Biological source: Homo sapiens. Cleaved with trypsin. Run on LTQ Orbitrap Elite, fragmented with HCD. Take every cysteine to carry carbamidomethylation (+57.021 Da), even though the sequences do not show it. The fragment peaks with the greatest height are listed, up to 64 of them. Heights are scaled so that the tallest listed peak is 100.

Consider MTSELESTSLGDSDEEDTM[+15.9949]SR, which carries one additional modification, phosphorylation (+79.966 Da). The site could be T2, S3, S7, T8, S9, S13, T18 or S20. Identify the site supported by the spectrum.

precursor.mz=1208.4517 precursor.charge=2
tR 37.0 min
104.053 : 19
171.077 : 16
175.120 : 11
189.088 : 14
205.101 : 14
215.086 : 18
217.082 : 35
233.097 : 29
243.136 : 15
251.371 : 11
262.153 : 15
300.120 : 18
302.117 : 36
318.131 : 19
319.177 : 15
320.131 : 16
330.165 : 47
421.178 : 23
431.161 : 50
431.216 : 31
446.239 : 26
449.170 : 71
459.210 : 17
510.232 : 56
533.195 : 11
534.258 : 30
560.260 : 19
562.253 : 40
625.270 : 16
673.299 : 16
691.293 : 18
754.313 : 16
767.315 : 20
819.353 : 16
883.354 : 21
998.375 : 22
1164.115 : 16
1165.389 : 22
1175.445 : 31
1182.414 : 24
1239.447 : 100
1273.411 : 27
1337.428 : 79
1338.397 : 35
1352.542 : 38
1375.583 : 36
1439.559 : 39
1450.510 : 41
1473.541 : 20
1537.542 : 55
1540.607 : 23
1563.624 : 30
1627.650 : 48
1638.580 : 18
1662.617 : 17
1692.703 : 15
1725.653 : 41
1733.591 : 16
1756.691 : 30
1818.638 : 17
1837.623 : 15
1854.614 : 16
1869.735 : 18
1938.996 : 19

So it is S13: MTSELESTSLGDS[+79.9663]DEEDTM[+15.9949]SR. The assignment to S13 agrees with y9+ at 1165.389, y11+ at 1337.428 and y12+ at 1450.510, while the assignment to S9 does not. Fits S13, not T8: y11+ at 1337.428, y12+ at 1450.510 and y13+ at 1537.542. y4+ at 510.232, y7+ at 883.354 and y8+ at 998.375 will fit S13 but will not fit T18.

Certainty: almost certain
Marked peaks: 104.05 -> imm M; 171.08 -> TS-H2O internal; 175.12 -> y1+; 189.09 -> TS internal; 205.10 -> a2+; 215.09 -> b2-H2O+; 217.08 -> SE internal; 233.10 -> b2+; 243.14 -> EL internal; 262.15 -> y2+; 300.12 -> TSE-H2O internal; 302.12 -> b3-H2O+; 318.13 -> TSE internal; 320.13 -> b3+; 330.17 -> SEL internal; 421.18 -> a4+; 431.16 -> b4-H2O+; 431.22 -> TSEL internal; 446.24 -> y4-CH4SO+; 449.17 -> b4+; 459.21 -> SELE internal; 510.23 -> y4+; 534.26 -> a5+; 562.25 -> b5+; 625.27 -> y5+; 673.30 -> b6-H2O+; 691.29 -> b6+; 754.31 -> y6+; 819.35 -> y7-CH4SO+; 883.35 -> y7+; 998.38 -> y8+; 1165.39 -> y9+; 1182.41 -> y10-H3PO4+; 1239.45 -> y11-H3PO4+; 1337.43 -> y11+; 1352.54 -> y12-H3PO4+; 1439.56 -> y13-H3PO4+; 1450.51 -> y12+; 1473.54 -> y13-CH4SO+; 1537.54 -> y13+; 1540.61 -> y14-H3PO4+; 1627.65 -> y15-H3PO4+; 1638.58 -> y14+; 1662.62 -> b15+; 1756.69 -> y16-H3PO4+; 1837.62 -> y16-NH3+; 1869.74 -> y17-H3PO4+